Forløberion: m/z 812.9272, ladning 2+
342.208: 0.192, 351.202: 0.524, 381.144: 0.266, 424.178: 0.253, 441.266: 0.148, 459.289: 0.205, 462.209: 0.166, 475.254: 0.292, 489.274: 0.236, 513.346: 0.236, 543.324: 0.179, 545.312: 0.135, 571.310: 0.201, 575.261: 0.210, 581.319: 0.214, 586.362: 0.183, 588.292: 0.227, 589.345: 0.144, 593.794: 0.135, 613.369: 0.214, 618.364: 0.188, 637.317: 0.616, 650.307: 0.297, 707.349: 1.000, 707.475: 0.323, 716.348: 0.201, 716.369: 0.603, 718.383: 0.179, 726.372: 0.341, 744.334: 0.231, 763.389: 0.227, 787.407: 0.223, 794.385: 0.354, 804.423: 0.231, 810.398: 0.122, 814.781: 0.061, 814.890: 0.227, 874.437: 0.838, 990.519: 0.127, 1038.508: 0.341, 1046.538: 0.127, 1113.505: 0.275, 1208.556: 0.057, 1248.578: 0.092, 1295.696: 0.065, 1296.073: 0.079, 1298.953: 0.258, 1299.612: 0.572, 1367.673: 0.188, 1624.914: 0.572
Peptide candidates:
#1 VLIDFYSAHLDGFK, near certain
Modifications: none; Elemental formula: C78H113N17O21; Calculated mass: 1623.8297 Da; Precursor error: +6.2 ppm; Intensity explained: 30%; Cleavages seen: 8 of 13; Protein match: DNA repair protein RecO (recO, A5FM31); Location: 211-224; Taxon: Flavobacterium johnsoniae; Stretches of unproven order: F5-Y6, L10-D11, G12-K14
Fragment assignments:
m/z 351.202: y3
m/z 441.266: b4
m/z 571.310: b10-H2O^2
m/z 650.307: y11^2
m/z 716.369: y6
m/z 763.389: y13^2
m/z 787.407: y7
m/z 804.423: parent-NH3^2
m/z 874.437: y8
m/z 1046.538: b9
m/z 1299.612: y11

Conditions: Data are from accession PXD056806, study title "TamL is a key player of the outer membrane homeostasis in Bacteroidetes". Origin (species): Flavobacterium johnsoniae. Recorded for this sample: medium: CYE medium. Cleavage enzyme: trypsin. The mass spectrometer used for acquisition was timsTOF Pro.